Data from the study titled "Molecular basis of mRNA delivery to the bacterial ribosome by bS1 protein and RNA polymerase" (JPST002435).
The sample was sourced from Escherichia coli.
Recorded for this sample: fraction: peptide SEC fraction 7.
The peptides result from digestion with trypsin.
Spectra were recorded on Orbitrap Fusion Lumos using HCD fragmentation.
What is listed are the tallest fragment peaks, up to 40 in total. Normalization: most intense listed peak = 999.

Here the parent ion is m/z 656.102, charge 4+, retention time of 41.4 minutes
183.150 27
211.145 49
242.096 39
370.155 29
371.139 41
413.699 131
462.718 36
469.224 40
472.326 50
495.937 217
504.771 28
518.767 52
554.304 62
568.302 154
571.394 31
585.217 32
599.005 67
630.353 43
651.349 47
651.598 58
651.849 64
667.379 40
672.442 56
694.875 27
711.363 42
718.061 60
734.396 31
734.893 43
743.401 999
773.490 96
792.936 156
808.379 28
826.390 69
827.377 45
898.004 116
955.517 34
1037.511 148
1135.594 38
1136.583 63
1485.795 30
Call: [Gln->pyro-Glu]-QMQVGGKDPLVPEENDKTTVIALR - probable, 90%
PTMs: cyclisation to pyroglutamate on the N-terminus; Chemical formula: C113H189N31O38S; Theoretical neutral mass: 2620.3531 Da; Matched intensity: 77%; Protein match: DNA-directed RNA polymerase subunit omega (rpoZ, P0A802); Order taken from the database: Q1-Q3, G5-K7, E14-K17, I21-R24
Matched peaks:
m/z 183.150: PL-CO internal
m/z 211.145: PL internal
m/z 371.139: b(3)
m/z 462.718: b(9)++
m/z 472.326: y(4)
m/z 495.937: y(13)+++
m/z 571.394: y(5)
m/z 585.217: PEEND internal
m/z 599.005: y(16)+++
m/z 630.353: y(11)++
m/z 651.598: parent-H2O++++
m/z 651.849: parent-H2O++++ M+1
m/z 672.442: y(6)
m/z 694.875: y(12)++
m/z 718.061: y(20)+++
m/z 734.396: y(13)-H2O++
m/z 734.893: y(13)-NH3++
m/z 743.401: y(13)++
m/z 773.490: y(7)
m/z 792.936: y(14)++
m/z 827.377: b(8)
m/z 898.004: y(16)++
m/z 955.517: y(17)++
m/z 1037.511: b(10)
m/z 1136.583: b(11)
m/z 1485.795: y(13)